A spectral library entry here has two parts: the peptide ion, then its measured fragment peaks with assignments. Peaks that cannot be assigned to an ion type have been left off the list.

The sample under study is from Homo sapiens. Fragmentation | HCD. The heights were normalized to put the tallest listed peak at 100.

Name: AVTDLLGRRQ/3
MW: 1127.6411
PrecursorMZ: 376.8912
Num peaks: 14
143.119 29 a2
171.115 10 b2
217.084 1 TD internal
315.198 1 y5²⁺
330.170 1 TDL internal
370.888 5 p-H2O³⁺
371.742 16 y6²⁺
429.256 8 y7²⁺
470.775 2 y8-H2O²⁺
479.780 100 y8²⁺
499.279 2 y4-NH3
520.307 4 y9-H2O²⁺
529.315 8 y9²⁺
612.364 2 y5-NH3
Estimated confidence: confident

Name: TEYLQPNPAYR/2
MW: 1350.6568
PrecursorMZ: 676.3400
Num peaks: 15
136.077 18 Y immonium
175.121 4 y1
203.104 14 a2
231.099 46 b2
249.162 7 YL-CO internal
277.156 3 YL internal
338.189 4 y2
394.163 33 b3
489.247 5 y4-NH3
506.277 7 y4
717.371 100 y6
828.404 5 b7-H2O
845.434 22 y7
958.521 12 y8
1121.583 6 y9
Estimated confidence: confident

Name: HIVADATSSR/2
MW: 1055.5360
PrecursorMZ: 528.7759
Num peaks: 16
110.071 33 H immonium
112.087 2 R-NH3 immonium
158.093 4 y1-NH3
175.119 16 y1
187.071 2 AD internal
223.155 100 a2
251.150 39 b2
332.208 13 b3-H2O
350.218 4 b3
519.769 3 p-H2O²⁺
521.267 34 y5
636.295 8 y6
707.331 26 y7
788.386 5 y8-H2O
806.400 94 y8
919.483 36 y9
Estimated confidence: confident

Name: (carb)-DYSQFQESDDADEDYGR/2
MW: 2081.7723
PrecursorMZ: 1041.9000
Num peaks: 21
120.081 32 F immonium
136.076 100 Y immonium
175.119 24 y1
216.098 29 SQ internal
232.140 25 y2
258.109 16 QE internal
322.103 75 b2
391.125 52 b3-H2O
395.204 56 y3
409.135 31 b3
510.228 29 y4
519.182 24 b4-H2O
537.192 25 b4
639.273 21 y5
684.259 46 b5
825.335 29 y7
1055.387 15 y9
1142.422 92 y10
1271.463 77 y11
1382.498 20 y12-NH3
1546.576 67 y13
Estimated confidence: confident